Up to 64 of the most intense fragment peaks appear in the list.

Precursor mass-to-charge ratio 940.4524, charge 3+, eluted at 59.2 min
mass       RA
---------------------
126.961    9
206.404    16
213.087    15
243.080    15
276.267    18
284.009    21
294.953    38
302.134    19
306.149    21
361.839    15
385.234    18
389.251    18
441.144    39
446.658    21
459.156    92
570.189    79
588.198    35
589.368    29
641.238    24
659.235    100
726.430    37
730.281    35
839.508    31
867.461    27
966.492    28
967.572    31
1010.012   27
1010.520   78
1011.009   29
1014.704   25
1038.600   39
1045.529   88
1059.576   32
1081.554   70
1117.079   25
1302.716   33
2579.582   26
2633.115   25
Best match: (-17.03)-QMDTEAAASEASQDVTYAQLHSLTLR [0.99]
Mods: cyclisation to pyroglutamate on the N-terminus
Calculated monoisotopic mass: 2818.3080 Da
Error: +9.7 ppm
Bond coverage: 14 of 25
Protein match: Leukocyte immunoglobulin-like receptor subfamily B member 3 (LILRB3, O75022)
Neutral mass: 2818.335 Da
Order not shown by the fragments: Q1-M2, D3-T4, E10-V15, T16-Y17, S22-L23, T24-R26
Assignments:
mz,ion
389.251,y3 +TLR
589.368,y5 +SL
726.430,y6 +H
839.508,y7 +L
967.572,y8 +Q
1038.600,y9 +A
1302.716,y11 +TY
966.492,y17++
1010.012,y18++ +S
1045.529,y19++ +A
243.080,b2 +(-17.03)-QM
459.156,b4 +DT
588.198,b5 +E
659.235,b6 +A
441.144,b4-H2O
570.189,b5-H2O
302.134,int TEA

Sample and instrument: The biological source of the sample is Homo sapiens. Enzymatic digestion was performed using trypsin. MS/MS fragmentation: HCD.